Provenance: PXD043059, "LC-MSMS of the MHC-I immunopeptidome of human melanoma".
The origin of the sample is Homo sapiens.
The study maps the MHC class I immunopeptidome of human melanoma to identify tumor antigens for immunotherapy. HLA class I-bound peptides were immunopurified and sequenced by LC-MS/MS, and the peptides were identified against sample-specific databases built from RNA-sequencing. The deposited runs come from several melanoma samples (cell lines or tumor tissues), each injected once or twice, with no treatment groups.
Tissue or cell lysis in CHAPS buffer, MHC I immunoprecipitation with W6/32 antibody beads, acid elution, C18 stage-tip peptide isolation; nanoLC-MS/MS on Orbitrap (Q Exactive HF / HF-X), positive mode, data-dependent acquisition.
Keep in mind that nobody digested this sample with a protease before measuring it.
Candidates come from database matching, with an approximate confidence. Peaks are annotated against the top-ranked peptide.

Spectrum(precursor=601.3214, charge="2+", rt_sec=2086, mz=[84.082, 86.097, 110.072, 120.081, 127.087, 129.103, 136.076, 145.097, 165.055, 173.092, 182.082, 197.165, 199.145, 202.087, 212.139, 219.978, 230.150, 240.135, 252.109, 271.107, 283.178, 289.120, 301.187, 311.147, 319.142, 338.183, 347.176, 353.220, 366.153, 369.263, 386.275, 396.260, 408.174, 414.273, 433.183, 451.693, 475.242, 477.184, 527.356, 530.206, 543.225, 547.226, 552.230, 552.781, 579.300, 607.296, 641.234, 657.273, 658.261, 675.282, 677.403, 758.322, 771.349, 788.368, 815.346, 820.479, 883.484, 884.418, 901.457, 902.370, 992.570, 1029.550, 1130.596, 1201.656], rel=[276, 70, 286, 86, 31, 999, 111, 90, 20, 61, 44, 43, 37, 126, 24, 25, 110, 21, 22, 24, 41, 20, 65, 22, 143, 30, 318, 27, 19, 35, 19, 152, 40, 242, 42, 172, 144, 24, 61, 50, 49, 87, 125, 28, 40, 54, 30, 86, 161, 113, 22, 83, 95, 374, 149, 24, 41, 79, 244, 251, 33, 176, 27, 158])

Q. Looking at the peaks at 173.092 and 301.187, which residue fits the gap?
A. The gap is 128.095, which matches lysine (K), residue mass 128.095.

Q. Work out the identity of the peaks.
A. 182.082: y1, 319.142: y2, 433.183: y3, 547.226: y4, 675.282: y5, 788.368: y6, 901.457: y7, 1029.550: y8, 1130.596: y9, 173.092: b2, 301.187: b3, 414.273: b4, 527.356: b5, 530.206: y4-NH3, 658.261: y5-NH3, 771.349: y6-NH3, 884.418: y7-NH3, 283.178: b3-H2O, 396.260: b4-H2O, 145.097: a2, 386.275: a4, 212.139: internal-TK-H2O, 230.150: internal-TK, 252.109: internal-NH, 366.153: internal-NNH, 84.082: imm K-NH3, 86.097: imm L/I, 110.072: imm H, 136.076: imm Y

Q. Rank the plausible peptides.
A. ATKLIQNNHY
Posterior probability: 99%

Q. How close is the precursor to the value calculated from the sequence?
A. We calculate m/z 601.3198, so the error is +2.6 ppm.